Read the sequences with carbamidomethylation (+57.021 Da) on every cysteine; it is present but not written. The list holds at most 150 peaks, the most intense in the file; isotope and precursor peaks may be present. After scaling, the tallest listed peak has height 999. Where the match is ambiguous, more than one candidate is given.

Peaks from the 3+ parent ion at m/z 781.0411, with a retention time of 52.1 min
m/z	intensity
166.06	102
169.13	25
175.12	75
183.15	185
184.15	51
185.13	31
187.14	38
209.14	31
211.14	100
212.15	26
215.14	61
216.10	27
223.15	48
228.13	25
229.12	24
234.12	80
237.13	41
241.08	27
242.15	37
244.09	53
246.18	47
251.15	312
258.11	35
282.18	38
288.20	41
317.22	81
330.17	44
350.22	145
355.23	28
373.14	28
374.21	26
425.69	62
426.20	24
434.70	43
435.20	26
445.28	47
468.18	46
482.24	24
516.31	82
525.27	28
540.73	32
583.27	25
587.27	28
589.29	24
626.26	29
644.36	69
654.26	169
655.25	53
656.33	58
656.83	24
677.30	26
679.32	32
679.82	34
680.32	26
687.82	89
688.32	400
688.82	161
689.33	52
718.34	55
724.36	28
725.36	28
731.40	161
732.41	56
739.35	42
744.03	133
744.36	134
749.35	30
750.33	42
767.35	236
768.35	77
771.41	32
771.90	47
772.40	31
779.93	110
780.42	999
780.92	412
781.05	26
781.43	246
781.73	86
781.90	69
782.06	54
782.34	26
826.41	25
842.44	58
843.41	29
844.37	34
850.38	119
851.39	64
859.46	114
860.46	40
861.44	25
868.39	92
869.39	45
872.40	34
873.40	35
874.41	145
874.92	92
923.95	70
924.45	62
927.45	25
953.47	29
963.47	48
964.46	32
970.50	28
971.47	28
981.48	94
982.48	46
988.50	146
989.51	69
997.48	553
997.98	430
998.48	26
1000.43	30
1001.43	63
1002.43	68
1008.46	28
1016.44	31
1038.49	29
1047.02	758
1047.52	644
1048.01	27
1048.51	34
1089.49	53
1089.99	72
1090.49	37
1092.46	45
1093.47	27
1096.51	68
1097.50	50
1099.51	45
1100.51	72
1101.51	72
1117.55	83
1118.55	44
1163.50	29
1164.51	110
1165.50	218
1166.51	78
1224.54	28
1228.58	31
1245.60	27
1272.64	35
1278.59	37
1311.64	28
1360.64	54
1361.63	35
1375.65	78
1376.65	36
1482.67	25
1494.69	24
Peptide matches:
* HSENWITLDQEEQSQAQAVK [99%]
Modified residues: none
Calculated monoisotopic mass: 2340.0982 Da
Precursor mass error: +1.4 ppm
Matched intensity: 25%
Bonds covered: 15 of 19
Protein's organism: Nasonia vitripennis
Order taken from the database: H1-N4, V19-K20
Identified fragments:
y2: 246.18
y3: 317.22
TLD internal: 330.17
DQE internal: 373.14
b7-H2O++: 425.69
b7-H2O++ isotope: 426.20
b7++: 434.70
b7++ isotope: 435.20
y4: 445.28
b4: 468.18
b8-H2O++: 482.24
y5: 516.31
a5: 626.26
y6: 644.36
b5: 654.26
b11++: 677.30
y7: 731.40
y7 isotope: 732.41
a6: 739.35
b6-NH3: 750.33
b6: 767.35
b6 isotope: 768.35
y8-NH3: 842.44
b7-H2O: 850.38
b7-H2O isotope: 851.39
y8: 859.46
y8 isotope: 860.46
b7: 868.39
b7 isotope: 869.39
b8-H2O: 963.47
b8-H2O isotope: 964.46
y9-H2O: 970.50
y9-NH3: 971.47
b8: 981.48
b8 isotope: 982.48
y9: 988.50
y9 isotope: 989.51
b19-NH3++: 1089.49
b19-NH3++ isotope: 1089.99
b19-NH3++ 2nd isotope: 1090.49
b9: 1096.51
b9 isotope: 1097.50
y10-NH3: 1100.51
y10-NH3 isotope: 1101.51
y10: 1117.55
y10 isotope: 1118.55
y11-NH3: 1228.58
y11: 1245.60
y12: 1360.64

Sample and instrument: The sample analysed here came from Nasonia vitripennis. Proteins were cut into peptides with trypsin. Data acquired on Q Exactive HF.